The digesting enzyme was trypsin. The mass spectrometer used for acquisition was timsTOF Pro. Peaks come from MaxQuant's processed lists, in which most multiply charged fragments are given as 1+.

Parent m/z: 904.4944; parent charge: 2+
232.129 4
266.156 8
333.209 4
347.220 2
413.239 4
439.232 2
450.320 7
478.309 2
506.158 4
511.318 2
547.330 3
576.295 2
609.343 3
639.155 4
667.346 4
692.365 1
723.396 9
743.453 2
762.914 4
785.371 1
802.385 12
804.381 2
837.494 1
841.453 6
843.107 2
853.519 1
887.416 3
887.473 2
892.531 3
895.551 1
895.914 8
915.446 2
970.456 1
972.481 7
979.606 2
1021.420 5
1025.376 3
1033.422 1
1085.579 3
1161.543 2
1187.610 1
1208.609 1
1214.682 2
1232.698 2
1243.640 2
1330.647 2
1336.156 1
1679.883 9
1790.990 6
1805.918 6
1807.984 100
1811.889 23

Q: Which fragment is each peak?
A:
mz,ion
439.232,y3
576.295,y4
802.385,y6
972.481,y8
1085.579,y9
1243.640,y11
1679.883,y15
266.156,b2
478.309,b4
1232.698,b12
785.371,y6-NH3
762.914,y14-H2O^2
347.220,b3-H2O
547.330,b5-H2O
1214.682,b12-H2O
450.320,a4
1807.984,precursor

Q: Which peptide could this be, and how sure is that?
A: KHVLSGTLGIPEHTYR 0.99

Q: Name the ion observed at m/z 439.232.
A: The ion at m/z 439.232 is y3, corresponding to the last 3 residues (TYR), charge 1+.

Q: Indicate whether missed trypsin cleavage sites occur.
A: Count: 1. Location: after K1.

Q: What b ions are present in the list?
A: b2, b4 and b12.